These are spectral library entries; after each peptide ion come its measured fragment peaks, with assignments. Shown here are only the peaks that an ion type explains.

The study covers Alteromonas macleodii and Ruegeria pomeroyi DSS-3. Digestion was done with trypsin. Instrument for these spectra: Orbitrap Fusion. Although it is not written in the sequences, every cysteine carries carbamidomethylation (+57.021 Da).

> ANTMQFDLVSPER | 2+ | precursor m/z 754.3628
158.09 (0.047) = a2,
169.06 (0.111) = b2-NH3,
175.12 (0.281) = y1,
186.09 (0.452) = b2,
198.09 (0.052) = int NT-H2O,
205.10 (0.126) = int TM-CO,
215.08 (0.042) = int TM-H2O,
216.10 (0.110) = int NT,
227.10 (0.032) = int PE,
233.09 (0.083) = int TM,
259.14 (0.059) = a3,
260.11 (0.109) = int MQ,
269.12 (0.426) = b3-H2O,
270.10 (0.063) = b3-NH3,
287.13 (0.729) = b3,
343.14 (0.056) = int TMQ-H2O,
361.15 (0.077) = int TMQ,
376.19 (0.033) = int FDL,
384.19 (0.172) = y3-NH3,
391.16 (0.064) = int QFD,
400.17 (0.095) = b4-H2O,
401.21 (0.438) = y3,
418.17 (0.058) = b4,
471.22 (0.115) = y4-NH3,
488.25 (1.000) = y4,
528.22 (0.052) = b5-H2O,
529.20 (0.040) = b5-NH3,
536.77 (0.071) = y9-H2O 2+,
546.23 (0.035) = b5,
587.31 (0.392) = y5,
700.40 (0.596) = y6,
815.42 (0.627) = y7,
962.49 (0.989) = y8,
1072.54 (0.108) = y9-H2O,
1073.53 (0.262) = y9-NH3,
1090.55 (0.847) = y9,
1221.59 (0.353) = y10,
1322.64 (0.173) = y11
Estimated confidence: almost certain, 99%

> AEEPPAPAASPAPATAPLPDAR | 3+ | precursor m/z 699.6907
173.09 (0.156) = a2,
175.12 (0.462) = y1,
201.09 (0.261) = b2,
240.13 (0.099) = int APA,
246.16 (0.577) = y2,
252.13 (0.304) = int PAT-H2O,
266.15 (0.217) = int PPA,
270.15 (0.147) = int PAT,
458.24 (0.202) = y4,
495.26 (0.099) = int PAPAAS,
505.28 (0.134) = int PPAPAA,
595.27 (0.144) = b6,
668.37 (1.000) = y6,
739.41 (0.192) = y7,
840.46 (0.228) = y8,
911.49 (0.114) = y9,
1008.55 (0.282) = y10,
1089.53 (0.090) = b12,
1176.64 (0.094) = y12
Estimated confidence: almost certain, 99%

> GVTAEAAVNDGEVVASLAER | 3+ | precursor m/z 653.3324
157.10 (0.171) = b2,
158.09 (0.106) = y1-NH3,
175.12 (0.659) = y1,
240.13 (0.210) = b3-H2O,
242.15 (0.112) = int AAV,
258.14 (0.159) = b3,
272.12 (0.210) = int AEA,
311.17 (0.147) = b4-H2O,
343.16 (0.107) = int AEAA,
375.20 (0.199) = y3,
488.29 (0.198) = y4,
529.26 (0.107) = b6,
575.31 (0.551) = y5,
600.30 (0.163) = b7,
646.35 (1.000) = y6,
745.42 (0.719) = y7,
844.49 (0.263) = y8,
1030.55 (0.124) = y10,
1213.58 (0.107) = b13
Estimated confidence: almost certain, 99%

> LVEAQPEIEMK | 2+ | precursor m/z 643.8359
173.09 (0.026) = int EA-CO,
183.08 (0.106) = int EA-H2O,
185.16 (1.000) = a2,
199.11 (0.062) = int PE-CO,
200.10 (0.091) = int AQ,
201.09 (0.039) = int EA,
201.12 (0.064) = int VE-CO,
209.09 (0.022) = int PE-H2O,
213.16 (0.504) = b2,
227.10 (0.228) = int PE,
229.12 (0.094) = int VE,
243.13 (0.052) = int EI,
278.15 (0.142) = y2,
300.16 (0.044) = int VEA,
311.13 (0.139) = int EAQ-H2O,
329.15 (0.115) = int EAQ,
340.19 (0.149) = int PEI,
342.20 (0.166) = b3,
355.16 (0.032) = int QPE,
373.69 (0.041) = y6 2+,
389.18 (0.132) = y3-H2O,
407.20 (0.127) = y3,
413.24 (0.059) = b4,
428.21 (0.021) = int VEAQ,
428.72 (0.029) = y7-H2O 2+,
469.23 (0.250) = int PEIE,
520.28 (0.155) = y4,
524.27 (0.053) = b5-NH3,
600.27 (0.076) = int PEIEM,
649.32 (0.039) = y5,
728.36 (0.035) = y6-H2O,
746.37 (0.887) = y6,
856.42 (0.068) = y7-H2O,
857.41 (0.164) = y7-NH3,
874.43 (0.046) = y7,
945.47 (0.194) = y8,
1056.50 (0.079) = y9-H2O,
1074.51 (0.358) = y9,
1173.58 (0.034) = y10
Estimated confidence: almost certain, 99%

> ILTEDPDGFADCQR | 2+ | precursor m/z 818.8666
158.09 (0.077) = y1-NH3,
175.12 (0.126) = y1,
185.09 (0.066) = int DP-CO,
197.13 (0.063) = int LT-H2O,
199.18 (0.467) = a2,
203.10 (0.097) = int TE-CO,
213.09 (0.125) = int DP,
215.14 (0.088) = int LT,
227.18 (0.372) = b2,
231.10 (0.156) = int TE,
245.08 (0.047) = int ED,
270.11 (0.063) = int PDG,
303.18 (0.041) = y2,
310.21 (0.079) = b3-H2O,
328.11 (0.086) = int DPD,
328.22 (0.102) = b3,
346.12 (0.334) = int TED,
445.19 (0.059) = y3-H2O,
459.21 (0.094) = int LTED,
463.21 (0.278) = y3,
533.22 (0.131) = y9 2+,
554.28 (0.077) = b5-H2O,
578.23 (0.103) = y4,
649.27 (0.213) = y5,
796.34 (0.061) = y6,
853.36 (0.486) = y7,
968.38 (0.117) = y8,
1065.44 (1.000) = y9,
1180.47 (0.152) = y10,
1309.51 (0.071) = y11,
1310.51 (0.078) = y11 isotope,
1410.56 (0.161) = y12,
1411.56 (0.172) = y12 isotope
Estimated confidence: almost certain, 99%